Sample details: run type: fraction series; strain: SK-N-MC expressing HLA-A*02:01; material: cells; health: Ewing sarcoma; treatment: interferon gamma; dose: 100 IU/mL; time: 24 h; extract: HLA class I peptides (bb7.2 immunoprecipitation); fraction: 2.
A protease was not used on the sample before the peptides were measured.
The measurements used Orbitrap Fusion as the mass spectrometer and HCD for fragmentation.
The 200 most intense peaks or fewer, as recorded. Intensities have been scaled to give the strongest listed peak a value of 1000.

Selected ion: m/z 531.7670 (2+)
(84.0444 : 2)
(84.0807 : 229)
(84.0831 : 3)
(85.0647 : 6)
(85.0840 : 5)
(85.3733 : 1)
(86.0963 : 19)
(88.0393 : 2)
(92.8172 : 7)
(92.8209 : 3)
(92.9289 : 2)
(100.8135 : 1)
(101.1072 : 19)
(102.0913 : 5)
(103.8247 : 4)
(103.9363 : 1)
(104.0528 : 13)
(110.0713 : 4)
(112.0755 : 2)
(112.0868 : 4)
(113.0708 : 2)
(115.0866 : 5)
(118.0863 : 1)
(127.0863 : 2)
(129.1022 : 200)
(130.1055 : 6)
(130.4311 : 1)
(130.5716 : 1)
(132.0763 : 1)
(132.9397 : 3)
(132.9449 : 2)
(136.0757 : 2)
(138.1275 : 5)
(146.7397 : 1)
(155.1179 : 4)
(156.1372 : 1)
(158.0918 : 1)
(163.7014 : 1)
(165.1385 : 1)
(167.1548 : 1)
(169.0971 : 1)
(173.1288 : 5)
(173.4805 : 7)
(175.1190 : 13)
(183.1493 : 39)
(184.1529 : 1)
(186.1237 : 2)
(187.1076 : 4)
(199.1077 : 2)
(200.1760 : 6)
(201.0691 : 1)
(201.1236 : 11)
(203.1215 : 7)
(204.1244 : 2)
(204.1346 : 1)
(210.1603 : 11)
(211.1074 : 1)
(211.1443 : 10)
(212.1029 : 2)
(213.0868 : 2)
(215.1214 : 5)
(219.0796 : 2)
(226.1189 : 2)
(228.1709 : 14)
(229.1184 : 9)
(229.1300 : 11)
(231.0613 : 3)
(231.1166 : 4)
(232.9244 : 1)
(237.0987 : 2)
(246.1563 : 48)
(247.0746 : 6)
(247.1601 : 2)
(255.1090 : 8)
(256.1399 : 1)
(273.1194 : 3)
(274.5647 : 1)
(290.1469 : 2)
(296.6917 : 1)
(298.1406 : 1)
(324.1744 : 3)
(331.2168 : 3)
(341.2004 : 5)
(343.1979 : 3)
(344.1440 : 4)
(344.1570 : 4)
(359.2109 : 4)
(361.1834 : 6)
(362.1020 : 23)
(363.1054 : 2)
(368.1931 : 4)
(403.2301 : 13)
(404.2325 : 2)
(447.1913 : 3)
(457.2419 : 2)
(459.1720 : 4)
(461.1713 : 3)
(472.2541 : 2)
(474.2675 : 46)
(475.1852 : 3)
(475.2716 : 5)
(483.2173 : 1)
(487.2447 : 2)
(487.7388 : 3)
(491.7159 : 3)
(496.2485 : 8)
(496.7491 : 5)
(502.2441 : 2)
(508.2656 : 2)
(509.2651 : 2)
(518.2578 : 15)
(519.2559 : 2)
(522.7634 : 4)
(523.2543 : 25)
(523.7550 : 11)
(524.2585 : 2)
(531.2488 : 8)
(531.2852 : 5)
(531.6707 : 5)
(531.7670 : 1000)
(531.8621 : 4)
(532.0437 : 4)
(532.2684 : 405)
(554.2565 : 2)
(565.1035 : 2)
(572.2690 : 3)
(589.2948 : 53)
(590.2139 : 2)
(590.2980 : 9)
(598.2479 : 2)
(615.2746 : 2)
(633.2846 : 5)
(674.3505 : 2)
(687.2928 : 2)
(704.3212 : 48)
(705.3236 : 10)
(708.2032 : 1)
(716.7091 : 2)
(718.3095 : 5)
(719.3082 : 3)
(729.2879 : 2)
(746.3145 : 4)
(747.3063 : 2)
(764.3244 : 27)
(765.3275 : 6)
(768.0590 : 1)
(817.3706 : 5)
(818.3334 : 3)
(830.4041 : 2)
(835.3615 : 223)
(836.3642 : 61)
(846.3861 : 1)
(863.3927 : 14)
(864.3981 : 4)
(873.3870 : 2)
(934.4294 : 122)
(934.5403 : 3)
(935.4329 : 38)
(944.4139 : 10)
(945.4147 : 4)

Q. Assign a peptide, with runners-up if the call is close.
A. KVMDDLDRA
Est. probability: 99%

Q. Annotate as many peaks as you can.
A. {"84.0807": "imm K-NH3", "85.0840": "imm K-NH3 M+1", "86.0963": "imm L/I", "88.0393": "imm D", "101.1072": "a1", "104.0528": "imm M", "112.0868": "imm R-NH3", "200.1760": "a2", "201.1236": "internal-DL-CO", "203.1215": "internal-VM-CO", "204.1244": "internal-VM-CO M+1", "210.1603": "b2-H2O", "211.1443": "b2-NH3", "219.0796": "internal-MD-CO", "228.1709": "b2", "229.1184": "internal-DL", "229.1300": "y2-NH3", "231.0613": "internal-DD", "231.1166": "internal-VM", "246.1563": "y2", "247.0746": "internal-MD", "247.1601": "y2 M+1", "331.2168": "a3", "341.2004": "b3-H2O", "344.1440": "internal-DDL", "344.1570": "y3-NH3", "359.2109": "b3", "361.1834": "y3", "362.1020": "internal-MDD", "363.1054": "internal-MDD M+1", "457.2419": "y4-NH3", "459.1720": "internal-DDLD", "461.1713": "internal-VMDD", "474.2675": "y4", "475.1852": "internal-MDDL", "475.2716": "y4 M+1", "487.2447": "b8(2+)", "522.7634": "precursor-H2O(2+)", "523.2543": "precursor-NH3(2+)", "523.7550": "precursor-NH3(2+) M+1", "524.2585": "precursor-NH3(2+) M+2", "531.7670": "precursor(2+)", "532.2684": "precursor(2+) M+1", "572.2690": "y5-NH3", "589.2948": "y5", "590.2980": "y5 M+1", "687.2928": "y6-NH3", "704.3212": "y6", "705.3236": "y6 M+1", "817.3706": "b7", "818.3334": "y7-NH3", "835.3615": "y7", "836.3642": "y7 M+1", "934.4294": "y8", "935.4329": "y8 M+1"}

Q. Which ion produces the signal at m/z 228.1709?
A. m/z 228.1709 is assigned as b2, that is, the first 2 residues (KV), charge 1+.

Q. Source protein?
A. Alanine--tRNA ligase, cytoplasmic (AARS1, P49588), residues 824 to 832.

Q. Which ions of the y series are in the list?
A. y2, y3, y4, y5, y6, y7 and y8.